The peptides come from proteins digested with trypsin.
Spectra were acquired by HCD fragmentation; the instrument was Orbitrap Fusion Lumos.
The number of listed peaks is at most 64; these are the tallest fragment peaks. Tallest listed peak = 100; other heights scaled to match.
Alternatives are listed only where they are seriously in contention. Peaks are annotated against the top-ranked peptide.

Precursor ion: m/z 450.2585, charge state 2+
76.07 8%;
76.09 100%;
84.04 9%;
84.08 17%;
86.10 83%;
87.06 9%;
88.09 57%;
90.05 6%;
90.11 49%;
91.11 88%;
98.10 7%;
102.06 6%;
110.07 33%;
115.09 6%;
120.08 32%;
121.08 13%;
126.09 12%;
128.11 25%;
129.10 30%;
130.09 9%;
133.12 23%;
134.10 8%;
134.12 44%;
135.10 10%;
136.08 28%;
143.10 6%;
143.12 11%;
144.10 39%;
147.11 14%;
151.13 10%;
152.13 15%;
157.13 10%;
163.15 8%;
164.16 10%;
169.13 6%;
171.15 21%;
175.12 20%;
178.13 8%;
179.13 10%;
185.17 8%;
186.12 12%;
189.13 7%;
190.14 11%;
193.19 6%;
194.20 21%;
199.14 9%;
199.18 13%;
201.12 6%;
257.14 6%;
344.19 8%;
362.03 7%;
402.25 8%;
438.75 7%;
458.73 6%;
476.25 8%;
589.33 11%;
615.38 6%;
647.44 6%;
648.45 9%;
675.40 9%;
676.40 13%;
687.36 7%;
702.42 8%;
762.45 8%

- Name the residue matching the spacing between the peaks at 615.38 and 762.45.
  It works out to 147.07, which fits phenylalanine (F) (residue mass 147.07).

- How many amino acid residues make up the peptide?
  It contains 7 residues.

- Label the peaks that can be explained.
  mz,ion
175.12,y_1
615.38,y_5
762.45,y_6
257.14,a_2
84.04,Imm-E-H2O
86.10,Imm-L/I
102.06,Imm-E
110.07,Imm-H
120.08,Imm-F

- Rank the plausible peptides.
  HFEVIVR
P(correct): 0.90

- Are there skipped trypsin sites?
  Count: 0.

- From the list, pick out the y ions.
  y1, y5 and y6.